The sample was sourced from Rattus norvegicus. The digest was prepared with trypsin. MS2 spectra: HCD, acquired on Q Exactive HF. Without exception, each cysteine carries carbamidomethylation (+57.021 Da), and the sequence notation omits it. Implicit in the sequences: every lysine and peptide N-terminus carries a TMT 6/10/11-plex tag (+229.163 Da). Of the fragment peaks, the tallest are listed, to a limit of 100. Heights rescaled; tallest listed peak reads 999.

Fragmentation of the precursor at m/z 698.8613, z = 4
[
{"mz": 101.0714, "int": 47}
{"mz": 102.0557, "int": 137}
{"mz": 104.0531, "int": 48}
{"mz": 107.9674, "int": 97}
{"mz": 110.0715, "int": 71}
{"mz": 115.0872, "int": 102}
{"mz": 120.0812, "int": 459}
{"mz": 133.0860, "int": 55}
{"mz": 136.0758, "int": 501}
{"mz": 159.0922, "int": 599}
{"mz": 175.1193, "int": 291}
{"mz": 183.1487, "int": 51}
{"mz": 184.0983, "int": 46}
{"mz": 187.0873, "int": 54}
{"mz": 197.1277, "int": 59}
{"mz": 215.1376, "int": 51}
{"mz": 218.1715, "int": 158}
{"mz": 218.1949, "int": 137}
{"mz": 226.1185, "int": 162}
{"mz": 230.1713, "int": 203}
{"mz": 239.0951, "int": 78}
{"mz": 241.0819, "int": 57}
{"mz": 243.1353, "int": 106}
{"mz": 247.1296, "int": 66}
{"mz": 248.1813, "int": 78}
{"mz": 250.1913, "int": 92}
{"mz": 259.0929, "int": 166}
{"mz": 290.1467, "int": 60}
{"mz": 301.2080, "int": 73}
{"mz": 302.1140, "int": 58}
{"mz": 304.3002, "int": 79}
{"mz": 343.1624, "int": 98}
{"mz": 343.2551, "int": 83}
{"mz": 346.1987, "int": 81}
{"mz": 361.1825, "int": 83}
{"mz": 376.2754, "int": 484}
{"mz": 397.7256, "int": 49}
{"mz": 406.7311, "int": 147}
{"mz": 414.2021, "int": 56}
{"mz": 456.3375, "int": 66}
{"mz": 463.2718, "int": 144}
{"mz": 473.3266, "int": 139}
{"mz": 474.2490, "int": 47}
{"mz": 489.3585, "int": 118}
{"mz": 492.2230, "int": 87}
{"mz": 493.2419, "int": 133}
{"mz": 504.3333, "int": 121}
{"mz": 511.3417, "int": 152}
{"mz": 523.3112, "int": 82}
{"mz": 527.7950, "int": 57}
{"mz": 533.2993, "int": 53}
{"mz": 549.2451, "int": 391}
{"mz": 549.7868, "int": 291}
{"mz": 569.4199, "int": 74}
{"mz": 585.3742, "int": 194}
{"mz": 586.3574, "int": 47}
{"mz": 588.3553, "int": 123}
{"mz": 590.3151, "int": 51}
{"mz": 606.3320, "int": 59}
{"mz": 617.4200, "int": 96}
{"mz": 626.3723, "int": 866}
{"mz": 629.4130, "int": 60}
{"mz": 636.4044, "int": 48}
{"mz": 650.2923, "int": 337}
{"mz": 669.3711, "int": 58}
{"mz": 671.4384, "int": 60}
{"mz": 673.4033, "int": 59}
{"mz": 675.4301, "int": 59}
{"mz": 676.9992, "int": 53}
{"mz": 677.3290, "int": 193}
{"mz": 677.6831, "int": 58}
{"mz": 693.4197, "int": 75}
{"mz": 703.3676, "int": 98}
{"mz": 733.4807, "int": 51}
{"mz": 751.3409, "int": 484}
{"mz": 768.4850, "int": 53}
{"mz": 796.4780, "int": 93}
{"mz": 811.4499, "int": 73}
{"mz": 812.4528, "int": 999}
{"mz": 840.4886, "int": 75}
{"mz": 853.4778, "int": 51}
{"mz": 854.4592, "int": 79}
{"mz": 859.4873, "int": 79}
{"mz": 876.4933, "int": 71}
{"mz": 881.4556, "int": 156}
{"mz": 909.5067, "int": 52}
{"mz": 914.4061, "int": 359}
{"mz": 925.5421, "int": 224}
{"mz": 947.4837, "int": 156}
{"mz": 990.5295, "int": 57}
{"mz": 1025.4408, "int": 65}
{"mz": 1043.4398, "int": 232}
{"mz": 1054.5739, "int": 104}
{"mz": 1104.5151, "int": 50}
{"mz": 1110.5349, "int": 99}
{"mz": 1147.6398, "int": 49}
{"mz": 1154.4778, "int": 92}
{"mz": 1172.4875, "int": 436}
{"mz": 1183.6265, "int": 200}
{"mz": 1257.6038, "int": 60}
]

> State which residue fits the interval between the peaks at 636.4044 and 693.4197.
Between the peaks lies a gap of 57.0153, matching glycine (G), for which the residue mass is 57.0215.

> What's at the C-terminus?
K, lysine.

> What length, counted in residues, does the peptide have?
Number of residues: 20.

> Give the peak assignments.
376.2754 [y1], 523.3112 [y2], 636.4044 [y3], 693.4197 [y4], 840.4886 [y5], 533.2993 [y7^2], 703.3676 [b4], 947.4837 [b6], 1110.5349 [b7], 1257.6038 [b8], 101.0714 [imm. Q], 102.0557 [imm. E], 104.0531 [imm. M], 120.0812 [imm. F], 136.0758 [imm. Y], 159.0922 [imm. W], 230.1713 [intact tag]

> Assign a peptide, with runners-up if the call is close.
1. EWTGPFYFVQGADPQFGLM(ox)K, 99%
Probable second peptide in the scan: APIDWIEEYTTGMADR [z=3] - 175.1193 [y1], 290.1467 [y2], 361.1825 [y3], 492.2230 [y4], 511.3417 [b3], 549.2451 [y5], 626.3723 [b4], 650.2923 [y6], 751.3409 [y7], 812.4528 [b5], 914.4061 [y8], 1043.4398 [y9], 1054.5739 [b7], 1172.4875 [y10], 1183.6265 [b8]